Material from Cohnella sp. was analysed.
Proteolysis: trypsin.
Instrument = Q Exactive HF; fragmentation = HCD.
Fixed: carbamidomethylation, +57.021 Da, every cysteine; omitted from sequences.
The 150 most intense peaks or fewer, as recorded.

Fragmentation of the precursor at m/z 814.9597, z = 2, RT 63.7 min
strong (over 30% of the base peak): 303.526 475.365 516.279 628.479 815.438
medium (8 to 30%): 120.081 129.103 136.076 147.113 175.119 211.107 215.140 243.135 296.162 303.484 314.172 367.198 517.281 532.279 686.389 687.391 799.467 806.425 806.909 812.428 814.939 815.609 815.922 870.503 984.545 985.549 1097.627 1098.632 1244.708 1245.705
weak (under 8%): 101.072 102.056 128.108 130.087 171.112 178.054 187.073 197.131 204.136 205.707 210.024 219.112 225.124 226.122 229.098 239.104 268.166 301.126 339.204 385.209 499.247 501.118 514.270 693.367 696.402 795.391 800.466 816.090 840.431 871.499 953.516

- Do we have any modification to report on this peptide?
  No, nothing to report.

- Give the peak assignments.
  147.113 y1, 204.136 y2, 516.279 y5, 686.389 y7, 799.467 y8, 870.503 y9, 984.545 y10, 1097.627 y11, 1244.708 y12, 243.135 b2, 314.172 b3, 385.209 b4, 532.279 b5, 129.103 y1-H2O, 130.087 y1-NH3, 499.247 y5-NH3, 225.124 b2-H2O, 296.162 b3-H2O, 367.198 b4-H2O, 514.270 b5-H2O, 812.428 b8-H2O, 102.056 a1, 215.140 a2, 171.112 internal-LG, 219.112 internal-AF, 268.166 internal-GIP, 120.081 Imm-F, 517.281 y5 isotope, 687.391 y7 isotope, 800.466 y8 isotope, 871.499 y9 isotope, 985.549 y10 isotope, 1098.632 y11 isotope, 1245.705 y12 isotope

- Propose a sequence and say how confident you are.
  {"ELAAFLNALGIPNTGK": "secure"}

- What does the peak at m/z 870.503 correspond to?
  Ion: y9. m/z: 870.503. Corresponds to the last 9 residues (ALGIPNTGK), charge 1+.